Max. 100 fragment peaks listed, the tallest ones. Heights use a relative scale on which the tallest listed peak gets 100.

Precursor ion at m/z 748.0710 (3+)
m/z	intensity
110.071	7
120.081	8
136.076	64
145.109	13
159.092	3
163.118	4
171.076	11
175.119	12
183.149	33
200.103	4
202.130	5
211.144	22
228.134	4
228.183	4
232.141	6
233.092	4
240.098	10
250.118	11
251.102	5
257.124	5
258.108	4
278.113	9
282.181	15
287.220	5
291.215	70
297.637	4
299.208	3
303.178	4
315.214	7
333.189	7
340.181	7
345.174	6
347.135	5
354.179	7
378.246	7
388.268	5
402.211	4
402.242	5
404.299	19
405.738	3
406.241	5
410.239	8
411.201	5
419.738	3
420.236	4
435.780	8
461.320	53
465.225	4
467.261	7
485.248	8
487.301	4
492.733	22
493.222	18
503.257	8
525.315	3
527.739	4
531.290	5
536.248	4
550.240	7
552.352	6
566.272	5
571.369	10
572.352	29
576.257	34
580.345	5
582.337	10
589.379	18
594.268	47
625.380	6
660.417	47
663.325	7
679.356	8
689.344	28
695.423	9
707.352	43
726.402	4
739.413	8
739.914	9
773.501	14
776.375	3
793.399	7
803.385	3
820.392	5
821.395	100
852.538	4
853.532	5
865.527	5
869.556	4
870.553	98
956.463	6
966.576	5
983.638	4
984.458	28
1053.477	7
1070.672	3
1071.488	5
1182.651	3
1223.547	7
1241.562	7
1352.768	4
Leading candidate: (+144.10)-STC(+57.02)TINYSTSLPLAQGIK(+144.10)
Confidence: confident
Chemical formula: C92[13C]6H164N24[15N]2O31S | Monoisotopic mass: 2241.1919 Da | Explained intensity: 75% | Protein's organism: Mus musculus | Residues the ladder does not order: none
Identified fragments:
m/z 136.076: imm. Y
m/z 145.109: whole tag
m/z 183.149: int(LP-CO)
m/z 200.103: int(AQ)
m/z 211.144: int(LP)
m/z 228.134: int(IN)
m/z 232.141: b1+
m/z 233.092: int(YS-H2O)
m/z 250.118: int(NY-CO)
m/z 251.102: int(YS)
m/z 257.124: int(AQG)
m/z 278.113: int(NY)
m/z 282.181: int(PLA)
m/z 291.215: y1+
m/z 333.189: b2+
m/z 404.299: y2+
m/z 410.239: int(PLAQ)
m/z 435.780: y7++
m/z 461.320: y3+
m/z 465.225: a3+
m/z 467.261: int(PLAQG)
m/z 493.222: b3+
m/z 566.272: a4+
m/z 571.369: y4-H2O+
m/z 572.352: y4-NH3+
m/z 576.257: b4-H2O+
m/z 580.345: int(PLAQGI)
m/z 589.379: y4+
m/z 594.268: b4+
m/z 660.417: y5+
m/z 679.356: a5+
m/z 689.344: b5-H2O+
m/z 707.352: b5+
m/z 773.501: y6+
m/z 793.399: a6+
m/z 803.385: b6-H2O+
m/z 821.395: b6+
m/z 853.532: y7-NH3+
m/z 870.553: y7+
m/z 956.463: a7+
m/z 983.638: y8+
m/z 984.458: b7+
m/z 1053.477: b8-H2O+
m/z 1070.672: y9+
m/z 1071.488: b8+
m/z 1241.562: b10-H2O+

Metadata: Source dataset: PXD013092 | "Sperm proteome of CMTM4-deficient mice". Origin (species): Mus musculus. Sample details: material: sperm; itraq mix: Cmtm4 knockout and wild type. Proteins were subjected to digestion with trypsin. The mass spectrometer used for acquisition was Q Exactive.